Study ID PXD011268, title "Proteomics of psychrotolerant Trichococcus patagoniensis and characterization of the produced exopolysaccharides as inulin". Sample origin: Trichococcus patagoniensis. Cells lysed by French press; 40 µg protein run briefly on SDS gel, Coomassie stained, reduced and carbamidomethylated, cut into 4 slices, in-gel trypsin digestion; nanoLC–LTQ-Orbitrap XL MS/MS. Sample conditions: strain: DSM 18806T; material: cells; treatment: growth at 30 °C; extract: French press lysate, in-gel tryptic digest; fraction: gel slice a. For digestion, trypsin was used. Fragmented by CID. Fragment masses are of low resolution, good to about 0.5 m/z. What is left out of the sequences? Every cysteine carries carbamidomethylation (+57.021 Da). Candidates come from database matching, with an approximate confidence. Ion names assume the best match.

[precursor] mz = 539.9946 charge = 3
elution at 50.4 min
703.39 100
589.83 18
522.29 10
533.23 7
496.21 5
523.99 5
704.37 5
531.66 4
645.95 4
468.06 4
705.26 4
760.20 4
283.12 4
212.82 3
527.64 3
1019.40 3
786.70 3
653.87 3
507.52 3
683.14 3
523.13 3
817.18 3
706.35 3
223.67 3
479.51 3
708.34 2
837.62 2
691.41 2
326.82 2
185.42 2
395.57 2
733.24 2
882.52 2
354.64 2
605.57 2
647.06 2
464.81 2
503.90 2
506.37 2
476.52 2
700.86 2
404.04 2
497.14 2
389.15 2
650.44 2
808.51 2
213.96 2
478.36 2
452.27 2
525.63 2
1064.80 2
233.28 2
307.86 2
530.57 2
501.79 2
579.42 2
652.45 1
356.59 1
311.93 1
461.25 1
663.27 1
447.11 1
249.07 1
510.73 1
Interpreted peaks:
ion	m/z
y_12++	589.83
y_14++	703.39
y_15++	760.20
Proposed sequence: VINLLLEAGAAVIHGK
Assignment confidence: fairly confident, 90%
Chemical formula: C74H128N20O20; Theoretical neutral mass: 1616.9614 Da; Precursor mass error: +0.4 ppm; Intensity explained: 44%; Cleavages seen: 3 of 15; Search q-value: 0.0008; Protein's organism: Trichococcus patagoniensis